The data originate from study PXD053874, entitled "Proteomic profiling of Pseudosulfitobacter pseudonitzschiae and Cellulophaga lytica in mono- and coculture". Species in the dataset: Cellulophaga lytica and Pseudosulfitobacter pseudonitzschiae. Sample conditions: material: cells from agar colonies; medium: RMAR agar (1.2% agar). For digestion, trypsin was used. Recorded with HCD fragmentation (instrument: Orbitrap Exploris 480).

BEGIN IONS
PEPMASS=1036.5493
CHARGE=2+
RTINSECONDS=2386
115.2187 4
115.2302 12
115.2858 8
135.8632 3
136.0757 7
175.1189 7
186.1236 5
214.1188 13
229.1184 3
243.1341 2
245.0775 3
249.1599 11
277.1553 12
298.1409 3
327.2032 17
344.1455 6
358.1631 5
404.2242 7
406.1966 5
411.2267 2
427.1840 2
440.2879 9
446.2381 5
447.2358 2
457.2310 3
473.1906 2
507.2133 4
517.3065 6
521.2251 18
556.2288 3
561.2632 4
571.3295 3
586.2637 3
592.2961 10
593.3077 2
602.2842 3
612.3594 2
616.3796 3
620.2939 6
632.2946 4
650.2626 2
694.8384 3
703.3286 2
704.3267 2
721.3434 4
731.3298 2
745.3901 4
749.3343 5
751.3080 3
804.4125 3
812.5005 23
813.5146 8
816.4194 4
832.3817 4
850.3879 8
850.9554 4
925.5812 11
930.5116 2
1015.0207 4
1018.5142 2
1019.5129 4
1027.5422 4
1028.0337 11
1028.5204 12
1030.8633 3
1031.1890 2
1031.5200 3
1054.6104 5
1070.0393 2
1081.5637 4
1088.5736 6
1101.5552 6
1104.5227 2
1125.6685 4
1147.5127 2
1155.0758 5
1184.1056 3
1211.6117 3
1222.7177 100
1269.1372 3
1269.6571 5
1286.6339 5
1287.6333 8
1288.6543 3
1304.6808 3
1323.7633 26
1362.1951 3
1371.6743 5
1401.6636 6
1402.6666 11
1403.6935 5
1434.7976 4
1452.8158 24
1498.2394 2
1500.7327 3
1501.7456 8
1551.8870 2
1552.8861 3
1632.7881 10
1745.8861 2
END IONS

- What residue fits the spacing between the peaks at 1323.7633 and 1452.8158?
  A gap of 129.0525 fits glutamate (E), residue mass 129.0426.

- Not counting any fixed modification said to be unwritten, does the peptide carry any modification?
  Modifications to report: none.

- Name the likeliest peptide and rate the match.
  YLEDVETPAELPVVISAAR (prob. 99%)

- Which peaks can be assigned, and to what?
  - 175.12: y1
- 404.22: y4
- 517.31: y5
- 616.38: y6
- 812.50: y8
- 925.58: y9
- 1054.61: y10
- 1125.67: y11
- 1222.72: y12
- 1323.76: y13
- 1452.82: y14
- 1551.89: y15
- 277.16: b2
- 406.20: b3
- 521.23: b4
- 620.29: b5
- 749.33: b6
- 850.39: b7
- 1147.51: b10
- 1434.80: y14-H2O
- 602.28: b5-H2O
- 731.33: b6-H2O
- 832.38: b7-H2O
- 249.16: a2
- 592.30: a5
- 721.34: a6
- 1027.54: parent-H2O++
- 1028.03: parent-NH3++
- 229.12: int VE
- 243.13: int LE
- 245.08: int ED
- 298.14: int PAE
- 344.15: int EDV
- 358.16: int LED
- 411.23: int PAEL
- 457.23: int LEDV
- 473.19: int EDVE
- 136.08: Imm-Y
- 1552.89: y15 isotope
Looks chimeric with: NVLIMVDGQGDLALADAAER (2+, m/z 1036.02): b2 214.12, b3 327.20, b4 440.29, y4 446.24, y5 561.26, b5 571.33, y7 745.39, y8 816.42, y11 1101.56, y13 1286.63, y14 1401.66, y15 1500.73